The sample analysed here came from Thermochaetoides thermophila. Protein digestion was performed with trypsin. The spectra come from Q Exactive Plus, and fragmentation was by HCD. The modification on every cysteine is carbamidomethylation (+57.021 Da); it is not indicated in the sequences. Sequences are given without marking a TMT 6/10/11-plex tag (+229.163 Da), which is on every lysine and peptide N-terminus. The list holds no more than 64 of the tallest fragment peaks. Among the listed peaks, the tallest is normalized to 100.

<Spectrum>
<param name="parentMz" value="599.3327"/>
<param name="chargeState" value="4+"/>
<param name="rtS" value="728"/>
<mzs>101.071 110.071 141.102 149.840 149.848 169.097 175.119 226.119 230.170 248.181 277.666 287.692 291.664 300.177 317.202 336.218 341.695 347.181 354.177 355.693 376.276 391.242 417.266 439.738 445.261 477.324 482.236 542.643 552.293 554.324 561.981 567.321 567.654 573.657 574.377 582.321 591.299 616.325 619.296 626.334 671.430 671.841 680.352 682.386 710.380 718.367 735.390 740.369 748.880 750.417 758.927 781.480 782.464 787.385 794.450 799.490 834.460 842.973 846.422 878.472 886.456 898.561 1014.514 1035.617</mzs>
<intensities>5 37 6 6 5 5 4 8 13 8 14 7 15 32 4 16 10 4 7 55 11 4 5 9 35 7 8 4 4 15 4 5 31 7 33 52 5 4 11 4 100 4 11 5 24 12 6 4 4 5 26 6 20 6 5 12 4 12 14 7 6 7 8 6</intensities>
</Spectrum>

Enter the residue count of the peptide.
The peptide is 17 residues long.

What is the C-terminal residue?
Lysine, written K.

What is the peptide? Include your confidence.
SQHQPAPQQQHVQPPTK
Certainty: very strong, 99%
Competing matches: none

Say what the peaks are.
101.071: immonium Q; 110.071: immonium H; 141.102: int PA-28; 169.097: int PA; 226.119: int QP; 230.170: tag ion; 287.692: y3(2+); 291.664: b3(2+); 317.202: b1; 336.218: y4(2+); 347.181: b4-17(2+); 354.177: int PQQ; 355.693: b4(2+); 376.276: y1; 391.242: y5-18(2+); 417.266: a2; 439.738: b6(2+); 445.261: b2; 477.324: y2; 482.236: int PQQQ; 552.293: b8(2+); 554.324: a3; 574.377: y3; 582.321: b3; 616.325: b9(2+); 619.296: int PQQQH; 671.430: y4; 671.841: b10-17(2+); 680.352: b10(2+); 682.386: a4; 710.380: b4; 718.367: int PQQQHV; 740.369: b11-17(2+); 748.880: b11(2+); 750.417: y11-17(2+); 758.927: y11(2+); 781.480: y5-18; 782.464: y5-17; 794.450: y12(2+); 799.490: y5; 834.460: y13-17(2+); 842.973: y13(2+); 878.472: b6; 898.561: y6; 1035.617: y7

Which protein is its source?
2,5-diamino-6-ribosylamino-4(3H)-pyrimidinone 5'-phosphate reductase (CTHT_0033310, G0S5K8, Chaetomium thermophilum), residues 1056 to 1072.

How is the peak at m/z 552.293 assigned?
At m/z 552.293 the ion is b8(2+), which denotes the first 8 residues (SQHQPAPQ), charge 2+.